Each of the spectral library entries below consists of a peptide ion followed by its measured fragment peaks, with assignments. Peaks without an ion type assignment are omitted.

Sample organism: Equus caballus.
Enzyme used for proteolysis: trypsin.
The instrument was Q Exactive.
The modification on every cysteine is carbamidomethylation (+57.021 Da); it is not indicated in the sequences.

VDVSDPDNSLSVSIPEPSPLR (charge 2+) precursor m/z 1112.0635
175.119 129 y1
187.108 164 a2
202.082 58 internal NS
213.087 50 internal DP
215.103 229 b2
284.124 97 internal DVS-H2O
302.135 92 internal DVS
314.171 71 b3
315.167 114 internal NSL
327.130 255 internal PDN
368.230 54 y3-NH3
385.254 75 y3
414.163 89 internal PDNS
417.162 39 internal DVSD
552.315 51 y5-NH3
569.341 540 y5
614.279 52 internal PDNSLS
698.384 37 y6
778.413 59 y7-NH3
795.437 999 y7
908.522 103 y8
995.553 310 y9
1094.623 138 y10
1181.653 286 y11
1294.738 80 y12
1381.766 108 y13
1495.811 99 y14
1610.841 60 y15
1707.893 194 y16
Match confidence: confident, 99%

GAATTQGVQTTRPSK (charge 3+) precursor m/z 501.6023
130.086 254 y1-NH3
147.113 436 y1
185.092 590 internal PS
200.103 441 b3
230.113 489 internal TQ
331.197 440 y3
588.344 460 y5
689.393 589 y6
817.456 999 y7
973.536 614 y9
Match confidence: confident, 99%

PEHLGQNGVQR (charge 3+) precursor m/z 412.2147
157.109 88 y1-H2O
158.092 193 y1-NH3
171.113 83 internal LG
175.119 956 y1
186.087 96 internal GQ
199.107 71 a2
209.092 186 b2-H2O
223.156 199 internal HL-CO
227.103 130 b2
249.098 486 internal EH-H2O
251.150 260 internal HL
267.109 476 internal EH
271.141 68 internal NGV
286.151 601 y2-NH3
303.178 999 y2
336.167 120 a3
346.152 110 b3-H2O
364.161 864 b3
380.193 116 internal EHL
402.246 258 y3
459.267 669 y4
477.246 108 b4
506.273 97 a5
534.269 158 b5
556.283 182 y5-NH3
573.310 415 y5
684.342 110 y6-NH3
741.365 228 y7-NH3
758.393 134 y7
Match confidence: confident, 99%